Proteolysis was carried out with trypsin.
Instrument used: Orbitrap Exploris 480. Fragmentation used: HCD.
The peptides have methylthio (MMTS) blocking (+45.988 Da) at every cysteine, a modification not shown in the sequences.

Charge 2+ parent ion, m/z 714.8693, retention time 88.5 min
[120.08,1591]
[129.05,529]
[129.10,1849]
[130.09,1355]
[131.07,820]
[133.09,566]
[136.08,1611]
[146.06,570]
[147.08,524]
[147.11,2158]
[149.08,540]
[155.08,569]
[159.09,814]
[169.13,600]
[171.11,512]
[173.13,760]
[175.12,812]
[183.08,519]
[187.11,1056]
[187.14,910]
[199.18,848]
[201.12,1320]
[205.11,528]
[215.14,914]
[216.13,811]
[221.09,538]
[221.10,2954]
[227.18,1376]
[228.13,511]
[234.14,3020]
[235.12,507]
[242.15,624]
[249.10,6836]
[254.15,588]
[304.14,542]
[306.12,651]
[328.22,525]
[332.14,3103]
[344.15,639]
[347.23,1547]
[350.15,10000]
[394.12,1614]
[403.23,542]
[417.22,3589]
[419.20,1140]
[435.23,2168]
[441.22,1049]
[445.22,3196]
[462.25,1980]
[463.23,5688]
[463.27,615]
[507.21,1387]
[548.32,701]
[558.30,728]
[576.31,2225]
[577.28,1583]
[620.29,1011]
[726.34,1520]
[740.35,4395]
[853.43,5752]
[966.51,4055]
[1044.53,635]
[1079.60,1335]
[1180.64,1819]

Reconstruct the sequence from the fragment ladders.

The neutral mass calculated from the precursor m/z 714.8693 and charge 2+ is 1427.724 Da.

For the y series, read from the C-terminus and start from water plus a proton (19.018):
y1 147.11: +128.09 = K
y2 234.14: +87.03 = S
y3 347.23: +113.09 = L/I
y4 462.25: +115.02 = D
y5 577.28: +115.03 = D
y6 740.35: +163.07 = Y
y7 853.43: +113.08 = L/I
y8 966.51: +113.08 = L/I
y9 1079.60: +113.09 = L/I
y10 1180.64: +101.04 = T
End of the y ladder to MH+: 248.09 = possibly M(+15.99) + T (order not shown)

Series: b; read from: N-terminus; start: a proton (1.007):
b2 249.10: +248.09 = possibly M(+15.99) + T (order not shown)
b3 350.15: +101.05 = T
b4 463.23: +113.08 = L/I
b5 576.31: +113.08 = L/I

Sequence with mass gaps: [248.09]TLLLYDDLSK. L = Leu or Ile.

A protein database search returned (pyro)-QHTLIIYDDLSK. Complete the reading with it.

(pyro)-QH weighs 248.091, for the gap of 248.09.
Its calculated mass is 1427.730 Da, and the precursor gives 1427.724.

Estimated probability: 99%
Fragment matches: 350.15 (b3), 249.10 (b2), 853.43 (y7), 463.23 (b4), 740.35 (y6), 966.51 (y8), 445.22 (b4-H2O), 332.14 (b3-H2O), 234.14 (y2), 221.10 (a2), 576.31 (b5), 435.23 (a4), 147.11 (y1), 462.25 (y4), 129.10 (y1-H2O), 1180.64 (y10), 394.12 (internal-YDD), 136.08 (imm(Y)), 577.28 (y5), 347.23 (y3), 507.21 (internal-IYDD), 227.18 (internal-LI), 130.09 (y1-NH3), 1079.60 (y9), 201.12 (internal-LS), 215.14 (internal-TL), 187.14 (internal-TL-CO), 199.18 (internal-LI-CO), 216.13 (y2-H2O), 173.13 (internal-LS-CO), 558.30 (b5-H2O), 548.32 (a5), 344.15 (internal-DDL), 328.22 (internal-TLI)